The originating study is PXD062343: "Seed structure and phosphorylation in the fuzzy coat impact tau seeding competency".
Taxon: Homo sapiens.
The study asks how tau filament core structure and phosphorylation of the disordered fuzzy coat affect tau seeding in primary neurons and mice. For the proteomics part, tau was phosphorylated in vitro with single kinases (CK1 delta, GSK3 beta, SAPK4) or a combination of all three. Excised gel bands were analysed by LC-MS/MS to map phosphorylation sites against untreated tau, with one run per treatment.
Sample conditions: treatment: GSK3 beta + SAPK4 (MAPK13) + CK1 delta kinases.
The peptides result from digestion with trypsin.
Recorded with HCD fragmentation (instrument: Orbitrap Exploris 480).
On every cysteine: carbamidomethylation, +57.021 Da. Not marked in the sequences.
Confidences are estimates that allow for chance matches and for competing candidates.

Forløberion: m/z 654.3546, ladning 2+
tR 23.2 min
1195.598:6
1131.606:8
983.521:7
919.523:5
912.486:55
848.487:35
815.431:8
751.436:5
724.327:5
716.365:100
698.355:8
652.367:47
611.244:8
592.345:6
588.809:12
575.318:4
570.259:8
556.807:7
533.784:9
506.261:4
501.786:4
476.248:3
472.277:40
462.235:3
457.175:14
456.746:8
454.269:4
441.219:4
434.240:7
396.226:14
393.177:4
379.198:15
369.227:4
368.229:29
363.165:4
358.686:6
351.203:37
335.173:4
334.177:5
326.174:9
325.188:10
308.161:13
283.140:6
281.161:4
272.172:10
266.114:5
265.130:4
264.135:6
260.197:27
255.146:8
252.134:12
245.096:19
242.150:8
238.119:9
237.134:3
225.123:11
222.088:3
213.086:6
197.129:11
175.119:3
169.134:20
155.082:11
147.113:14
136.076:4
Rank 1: LQT[Dehydrated]APVPM[Oxidation]PDLK (prob. 80%) / LQT[Dehydrated]APVP[Oxidation]MPDLK (prob. 5%)
Protein: Microtubule-associated protein tau (MAPT, P10636) | Location: 560-571 | Observed mass: 1306.695 Da
Peak assignments (first sequence):
716.365  y6
912.486  y8
652.367  y6-CH4SO
472.277  y4
351.203  int(T[Dehydrated]APV)
848.487  y8-CH4SO
368.229  a4
260.197  y2
169.134  int(PV-CO)
245.096  int(PM[Oxidation])
379.198  b4-NH3
457.175  int(PM[Oxidation]PD)
396.226  b4
147.113  y1
308.161  b3-NH3
252.134  int(T[Dehydrated]AP)
588.809  y11-H2O++
155.082  int(T[Dehydrated]A)
197.129  int(PV)
225.123  b2-NH3
325.188  b3
533.784  y10++
570.259  int(PM[Oxidation]PDL)
456.746  y8++
815.431  y7
698.355  y6-H2O
242.150  b2
983.521  y9
358.686  y6++
283.140  int(QT[Dehydrated]A)
213.086  int(PD)
592.345  b6
919.523  y9-CH4SO
751.436  y7-CH4SO
454.269  y4-H2O
441.219  int(PVPM[Oxidation])
501.786  y10-CH4SO++
575.318  b6-NH3
265.130  int(QT[Dehydrated]A-H2O)
476.248  b5-NH3